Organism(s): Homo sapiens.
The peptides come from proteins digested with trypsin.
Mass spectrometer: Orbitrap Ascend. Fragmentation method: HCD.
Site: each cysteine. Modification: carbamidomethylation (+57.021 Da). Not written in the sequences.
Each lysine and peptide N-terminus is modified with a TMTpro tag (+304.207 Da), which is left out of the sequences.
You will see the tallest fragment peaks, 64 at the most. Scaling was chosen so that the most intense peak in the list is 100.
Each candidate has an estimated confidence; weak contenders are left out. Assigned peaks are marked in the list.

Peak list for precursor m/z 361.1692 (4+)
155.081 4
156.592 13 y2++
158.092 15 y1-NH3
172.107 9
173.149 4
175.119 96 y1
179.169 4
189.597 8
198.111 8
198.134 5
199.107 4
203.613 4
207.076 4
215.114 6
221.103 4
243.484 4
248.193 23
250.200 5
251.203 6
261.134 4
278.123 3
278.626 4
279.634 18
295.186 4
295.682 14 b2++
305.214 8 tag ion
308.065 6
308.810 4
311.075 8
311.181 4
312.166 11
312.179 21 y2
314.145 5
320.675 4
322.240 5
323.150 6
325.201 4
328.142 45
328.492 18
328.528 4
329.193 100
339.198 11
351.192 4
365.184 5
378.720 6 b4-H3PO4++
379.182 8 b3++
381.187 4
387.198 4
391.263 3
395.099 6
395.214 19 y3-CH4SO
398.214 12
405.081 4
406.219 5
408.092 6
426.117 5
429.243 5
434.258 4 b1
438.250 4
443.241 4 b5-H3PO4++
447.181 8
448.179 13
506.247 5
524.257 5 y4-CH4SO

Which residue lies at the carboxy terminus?
The residue is arginine (R).

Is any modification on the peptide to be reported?
Affirmative: phosphorylation on S3 and oxidation on M6.

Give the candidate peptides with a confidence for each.
ERS[Phospho]PEM[Oxidation]HR
Estimated probability: 0.99

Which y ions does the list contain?
y1 and y2.

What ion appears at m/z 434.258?
m/z 434.258 is identified as b1, representing the first residue (E), charge 1+.